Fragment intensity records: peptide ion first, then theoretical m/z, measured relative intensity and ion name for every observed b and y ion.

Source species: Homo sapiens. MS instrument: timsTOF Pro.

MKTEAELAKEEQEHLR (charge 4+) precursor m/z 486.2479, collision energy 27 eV
260.143 324 = b2 | 288.203 480 = y2 | 345.660 240 = b6^2+ | 361.190 279 = b3 | 406.206 389 = y6^2+ | 425.262 363 = y3 | 470.728 169 = y7^2+ | 490.233 84 = b4
534.775 999 = y8^2+ | 554.305 234 = y4 | 561.270 78 = b5 | 570.294 519 = y9^2+ | 626.836 415 = y10^2+ | 630.811 71 = b11^2+ | 682.363 324 = y5 | 690.313 480 = b6
691.357 707 = y11^2+ | 694.840 169 = b12^2+ | 726.876 830 = y12^2+ | 791.397 500 = y13^2+ | 803.397 363 = b7 | 811.406 376 = y6 | 841.921 201 = y14^2+ | 940.448 558 = y7
1068.543 234 = y8 | 1139.580 227 = y9 | 1252.664 182 = y10

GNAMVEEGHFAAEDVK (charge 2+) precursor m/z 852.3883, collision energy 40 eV
243.109 468 = b3 | 246.181 682 = y2 | 361.208 476 = y3 | 374.149 999 = b4 | 473.218 738 = b5 | 490.251 174 = y4 | 561.288 365 = y5 | 602.260 87 = b6
632.325 547 = y6 | 731.303 79 = b7 | 779.393 904 = y7 | 788.324 380 = b8 | 916.452 460 = y8 | 925.383 428 = b9 | 973.474 285 = y9 | 1072.452 182 = b10
1102.516 642 = y10 | 1143.489 516 = b11 | 1214.526 301 = b12 | 1231.559 206 = y11 | 1330.627 159 = y12 | 1458.595 309 = b14

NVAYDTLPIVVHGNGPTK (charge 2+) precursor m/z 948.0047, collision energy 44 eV
214.119 191 = b2 | 285.156 526 = b3 | 345.213 275 = y3 | 448.219 435 = b4 | 516.278 153 = y5 | 563.246 168 = b5 | 573.299 732 = y6 | 664.294 442 = b6
710.358 999 = y7 | 777.378 374 = b7 | 809.426 290 = y8 | 908.495 214 = y9 | 1021.579 84 = y10 | 1118.632 686 = y11 | 1185.651 183 = b11 | 1231.716 221 = y12
1322.710 76 = b12 | 1332.763 183 = y13 | 1447.790 153 = y14 | 1610.854 76 = y15 | 1681.891 313 = y16

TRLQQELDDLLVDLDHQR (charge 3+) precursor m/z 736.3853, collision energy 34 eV
220.622 192 = y3^2+ | 258.156 393 = b2 | 303.178 639 = y2 | 334.677 376 = y5^2+ | 371.240 180 = b3 | 378.704 702 = b6^2+ | 392.191 213 = y6^2+ | 435.246 205 = b7^2+
440.236 568 = y3 | 441.725 364 = y7^2+ | 492.759 376 = b8^2+ | 498.267 351 = y8^2+ | 499.299 159 = b4 | 550.273 422 = b9^2+ | 554.809 159 = y9^2+ | 555.263 380 = y4
606.815 222 = b10^2+ | 612.323 171 = y10^2+ | 627.357 121 = b5 | 663.357 142 = b11^2+ | 668.347 234 = y5 | 669.836 180 = y11^2+ | 712.891 380 = b12^2+ | 756.400 205 = b6
783.374 999 = y6 | 869.484 247 = b7 | 882.443 945 = y7 | 884.460 389 = b15^2+ | 984.511 117 = b8 | 995.527 313 = y8 | 1099.538 301 = b9 | 1108.611 180 = y9
1212.622 318 = b10 | 1223.638 146 = y10 | 1325.706 88 = b11 | 1338.665 159 = y11

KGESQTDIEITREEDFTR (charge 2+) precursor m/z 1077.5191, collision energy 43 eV
315.166 571 = b3 | 423.235 452 = y3 | 538.262 725 = y4 | 746.332 262 = b7 | 796.347 583 = y6 | 1101.542 999 = b10

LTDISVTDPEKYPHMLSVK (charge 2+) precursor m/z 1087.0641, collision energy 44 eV
330.166 700 = b3 | 333.213 376 = y3 | 443.250 999 = b4 | 446.297 285 = y4 | 730.398 571 = b7 | 811.449 428 = y7 | 845.425 545 = b8 | 1071.521 285 = b10
1328.703 143 = y11

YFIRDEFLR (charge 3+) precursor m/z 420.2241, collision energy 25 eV
288.203 217 = y2 | 311.139 187 = b2 | 418.225 228 = y6^2+ | 435.271 310 = y3 | 474.767 655 = y7^2+ | 548.301 999 = y8^2+ | 564.314 172 = y4 | 679.341 37 = y5
835.442 37 = y6

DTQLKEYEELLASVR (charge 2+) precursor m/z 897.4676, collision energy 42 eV
345.140 894 = b3 | 361.219 981 = y3 | 432.257 841 = y4 | 458.225 666 = b4 | 545.341 806 = y5 | 658.425 999 = y6 | 715.362 789 = b6 | 787.467 614 = y7
1007.468 999 = b8 | 1079.573 175 = y9 | 1208.616 386 = y10 | 1520.748 999 = b13

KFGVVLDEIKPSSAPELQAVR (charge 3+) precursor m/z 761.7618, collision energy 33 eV
276.171 262 = b2 | 345.224 547 = y3 | 406.735 375 = y7^2+ | 432.261 577 = b4 | 473.283 184 = y4 | 531.329 309 = b5 | 565.334 280 = b10^2+ | 577.812 928 = y11^2+
586.367 172 = y5 | 613.861 351 = b11^2+ | 641.859 488 = y12^2+ | 644.413 410 = b6 | 657.377 291 = b12^2+ | 698.401 274 = y13^2+ | 715.410 214 = y6 | 736.411 303 = b14^2+
759.440 624 = b7 | 812.462 999 = y7 | 820.436 363 = y15^2+ | 849.459 363 = b16^2+ | 876.978 285 = y16^2+ | 883.500 166 = y8 | 888.483 452 = b8 | 926.512 149 = y17^2+
970.532 137 = y9 | 976.047 285 = y18^2+ | 1001.567 452 = b9 | 1004.557 274 = y19^2+ | 1005.549 291 = b19^2+ | 1057.564 65 = y10 | 1078.092 220 = y20^2+ | 1129.662 59 = b10
1154.616 149 = y11 | 1282.711 131 = y12